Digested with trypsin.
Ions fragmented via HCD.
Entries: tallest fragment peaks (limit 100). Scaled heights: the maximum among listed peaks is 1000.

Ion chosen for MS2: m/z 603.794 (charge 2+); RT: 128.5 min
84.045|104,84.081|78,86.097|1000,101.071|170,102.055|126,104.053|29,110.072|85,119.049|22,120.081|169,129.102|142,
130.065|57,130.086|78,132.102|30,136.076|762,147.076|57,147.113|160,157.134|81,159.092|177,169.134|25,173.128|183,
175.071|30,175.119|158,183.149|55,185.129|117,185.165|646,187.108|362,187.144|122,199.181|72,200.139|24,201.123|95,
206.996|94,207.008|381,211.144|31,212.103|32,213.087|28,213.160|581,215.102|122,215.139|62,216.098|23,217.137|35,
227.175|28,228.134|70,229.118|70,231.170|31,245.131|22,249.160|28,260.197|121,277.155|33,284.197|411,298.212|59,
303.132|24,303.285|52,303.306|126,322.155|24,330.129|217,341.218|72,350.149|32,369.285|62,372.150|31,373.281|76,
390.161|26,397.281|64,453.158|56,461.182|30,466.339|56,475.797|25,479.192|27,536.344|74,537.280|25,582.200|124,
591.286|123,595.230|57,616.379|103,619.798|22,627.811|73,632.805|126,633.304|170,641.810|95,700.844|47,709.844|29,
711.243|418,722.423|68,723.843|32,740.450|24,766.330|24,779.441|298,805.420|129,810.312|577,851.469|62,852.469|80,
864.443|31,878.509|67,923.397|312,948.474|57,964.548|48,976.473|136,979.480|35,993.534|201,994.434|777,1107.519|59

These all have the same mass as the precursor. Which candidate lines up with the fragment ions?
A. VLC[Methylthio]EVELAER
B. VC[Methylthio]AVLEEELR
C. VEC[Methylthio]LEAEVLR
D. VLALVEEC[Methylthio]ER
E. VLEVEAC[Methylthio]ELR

D (VLALVEEC[Methylthio]ER). Matched b and y ions by option: 4 for A, 2 for B, 3 for C, 11 for D and 5 for E.

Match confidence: 0.99
Annotated peaks:
175.119  y1
453.158  y3
582.200  y4
711.243  y5
810.312  y6
923.397  y7
994.434  y8
1107.519  y9
213.160  b2
284.197  b3
397.281  b4
185.165  a2
369.285  a4
298.212  internal LAL
84.045  immonium E-H2O
86.097  immonium L/I
102.055  immonium E
Looks chimeric with: DVDVYSQILR/2 at m/z 604.32, with b2 215.102, b3 330.129, y5 616.379, y6 779.441, y7 878.509, y8 993.534